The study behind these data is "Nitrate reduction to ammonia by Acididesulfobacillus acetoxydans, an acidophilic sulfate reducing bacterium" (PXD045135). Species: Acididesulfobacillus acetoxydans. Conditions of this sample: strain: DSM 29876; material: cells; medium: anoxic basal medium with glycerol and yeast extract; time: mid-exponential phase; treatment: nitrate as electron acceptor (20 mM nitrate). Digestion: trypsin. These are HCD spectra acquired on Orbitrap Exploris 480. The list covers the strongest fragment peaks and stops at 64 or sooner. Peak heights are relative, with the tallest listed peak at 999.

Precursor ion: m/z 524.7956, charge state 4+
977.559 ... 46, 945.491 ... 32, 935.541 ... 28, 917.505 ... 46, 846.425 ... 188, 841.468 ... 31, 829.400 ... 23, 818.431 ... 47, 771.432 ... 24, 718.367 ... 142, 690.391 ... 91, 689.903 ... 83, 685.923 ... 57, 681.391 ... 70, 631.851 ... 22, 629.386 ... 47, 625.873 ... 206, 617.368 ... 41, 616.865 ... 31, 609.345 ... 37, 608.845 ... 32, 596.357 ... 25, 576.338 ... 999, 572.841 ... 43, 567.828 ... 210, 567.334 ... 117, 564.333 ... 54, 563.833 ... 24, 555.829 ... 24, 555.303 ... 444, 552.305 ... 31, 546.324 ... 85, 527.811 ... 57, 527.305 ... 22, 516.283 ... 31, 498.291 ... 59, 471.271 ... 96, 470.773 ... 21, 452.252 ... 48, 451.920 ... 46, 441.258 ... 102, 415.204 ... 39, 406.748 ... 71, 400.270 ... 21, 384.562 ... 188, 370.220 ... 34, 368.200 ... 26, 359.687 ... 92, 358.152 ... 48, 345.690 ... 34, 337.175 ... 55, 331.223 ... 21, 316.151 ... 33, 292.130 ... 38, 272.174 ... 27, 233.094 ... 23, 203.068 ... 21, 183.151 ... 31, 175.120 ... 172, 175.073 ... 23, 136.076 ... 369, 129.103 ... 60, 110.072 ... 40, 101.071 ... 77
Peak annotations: 576.338 -> y9²⁺, 555.303 -> b6, 136.076 -> imm(Y), 567.828 -> y9-NH3²⁺, 625.873 -> y10²⁺, 846.425 -> b8, 384.562 -> y9³⁺, 175.120 -> y1, 718.367 -> b7, 567.334 -> y9-H2O²⁺, 441.258 -> b5, 471.271 -> y7²⁺, 359.687 -> b7²⁺, 689.903 -> y11²⁺, 101.071 -> imm(Q), 406.748 -> y6²⁺, 681.391 -> y11-NH3²⁺, 527.811 -> y8²⁺, 818.431 -> a8, 917.505 -> a9, 617.368 -> y10-H2O²⁺ isotope, 415.204 -> b8-NH3²⁺, 292.130 -> internal YQ, 370.220 -> b4, 945.491 -> b9, 616.865 -> y10-H2O²⁺, 771.432 -> y12²⁺, 829.400 -> b8-NH3, 527.305 -> a6, 331.223 -> y2
Best hit: RVGGANYQVPIEVRPERR (almost certain, 99%)
Mods: none
Chemical formula: C90H150N32O26
Monoisotopic mass: 2095.1399 Da
Precursor error: +6.4 ppm
Matched intensity: 75%
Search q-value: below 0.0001
Order not shown by the fragments: R1-G4, V13-E16